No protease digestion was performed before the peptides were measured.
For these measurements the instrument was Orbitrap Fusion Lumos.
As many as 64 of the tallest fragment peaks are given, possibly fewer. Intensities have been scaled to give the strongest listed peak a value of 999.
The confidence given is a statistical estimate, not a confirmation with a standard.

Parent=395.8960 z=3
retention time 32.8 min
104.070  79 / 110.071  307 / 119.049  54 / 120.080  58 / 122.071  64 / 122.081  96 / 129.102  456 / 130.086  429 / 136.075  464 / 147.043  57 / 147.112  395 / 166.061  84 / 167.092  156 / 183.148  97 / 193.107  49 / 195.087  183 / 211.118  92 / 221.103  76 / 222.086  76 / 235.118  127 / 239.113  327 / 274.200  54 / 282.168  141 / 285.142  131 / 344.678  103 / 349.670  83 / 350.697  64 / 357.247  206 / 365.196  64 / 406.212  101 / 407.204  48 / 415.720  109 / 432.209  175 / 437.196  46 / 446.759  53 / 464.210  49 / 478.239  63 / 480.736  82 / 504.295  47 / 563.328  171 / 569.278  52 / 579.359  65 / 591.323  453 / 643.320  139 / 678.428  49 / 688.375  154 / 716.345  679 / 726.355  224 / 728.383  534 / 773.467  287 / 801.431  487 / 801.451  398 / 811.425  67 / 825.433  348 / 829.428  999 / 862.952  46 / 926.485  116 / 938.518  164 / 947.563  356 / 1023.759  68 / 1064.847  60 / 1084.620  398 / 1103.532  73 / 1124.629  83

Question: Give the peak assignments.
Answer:
* 147.11 = y1
* 357.25 = y3
* 947.56 = y8
* 1084.62 = y9
* 239.11 = b2
* 569.28 = b5
* 285.14 = b5^2
* 716.35 = b6
* 829.43 = b7
* 926.49 = b8
* 129.10 = y1-H2O
* 130.09 = y1-NH3
* 221.10 = b2-H2O
* 349.67 = b6-H2O^2
* 811.43 = b7-H2O
* 406.21 = b7-H2O^2
* 211.12 = a2
* 801.43 = a7
* 478.24 = int SSRF
* 504.30 = int SRFI
* 110.07 = imm. H
* 120.08 = imm. F

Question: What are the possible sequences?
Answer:
  THSSRFIPLK: 0.99

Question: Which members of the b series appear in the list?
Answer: b2, b5, b6, b7 and b8.